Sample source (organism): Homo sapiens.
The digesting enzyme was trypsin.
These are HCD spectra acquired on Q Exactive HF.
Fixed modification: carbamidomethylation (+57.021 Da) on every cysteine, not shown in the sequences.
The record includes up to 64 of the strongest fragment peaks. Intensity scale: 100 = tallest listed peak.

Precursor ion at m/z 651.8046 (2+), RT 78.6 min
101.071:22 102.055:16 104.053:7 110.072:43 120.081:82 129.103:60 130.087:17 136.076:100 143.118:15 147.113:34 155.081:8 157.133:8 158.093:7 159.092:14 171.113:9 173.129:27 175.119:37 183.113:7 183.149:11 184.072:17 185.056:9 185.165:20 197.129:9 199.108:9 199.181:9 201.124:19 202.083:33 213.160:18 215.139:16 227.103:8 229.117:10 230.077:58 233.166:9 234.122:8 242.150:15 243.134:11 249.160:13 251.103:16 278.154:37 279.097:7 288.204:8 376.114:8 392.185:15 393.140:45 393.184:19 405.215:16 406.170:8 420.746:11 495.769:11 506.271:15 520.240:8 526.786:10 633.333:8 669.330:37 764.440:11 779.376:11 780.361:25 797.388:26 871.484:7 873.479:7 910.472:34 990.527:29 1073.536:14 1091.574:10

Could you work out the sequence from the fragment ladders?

The precursor sits at m/z 651.8046 with charge 2+, so the neutral mass is 1301.595 Da.

y ladder from the C-terminus, baseline water + proton = 19.018:
y1 147.113: +128.095 = K
y2 278.154: +131.041 = M
y3 393.184: +115.030 = D
y4 506.271: +113.087 = L/I
y5 669.330: +163.059 = Y
y6 797.388: +128.058 = Q
y7 910.472: +113.084 = L/I
y8 1073.536: +163.064 = Y
Taking the last y ion from MH+ leaves 229.07 = a gap consistent with D + N

Series: b; read from: N-terminus; start: a proton (1.007):
b2 230.077: +229.070 = a gap consistent with D + N
b3 393.140: +163.063 = Y

That gives [229.070 Da]YLQYLDMK; these steps do not settle the rest. Read L as L or I.

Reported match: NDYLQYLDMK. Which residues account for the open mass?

ND accounts for the 229.070 gap (calc. 229.070).
The peptide's calculated mass is 1301.596 Da.

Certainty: 99%
Peak assignments:
immonium Q	101.071
immonium M	104.053
y(1)-H2O	129.103
y(1)-NH3	130.087
immonium Y	136.076
y(1)	147.113
internal-LD-CO	201.124
a(2)	202.083
internal-LD	229.117
b(2)	230.077
internal-LQ	242.150
internal-DY-CO	251.103
y(2)	278.154
internal-DY	279.097
b(3)-NH3	376.114
internal-DYL	392.185
b(3)	393.140
y(3)	393.184
internal-YLQ	405.215
y(4)	506.271
internal-DYLQ	520.240
y(5)	669.330
y(6)-H2O	779.376
y(6)-NH3	780.361
y(6)	797.388
y(7)	910.472
y(8)	1073.536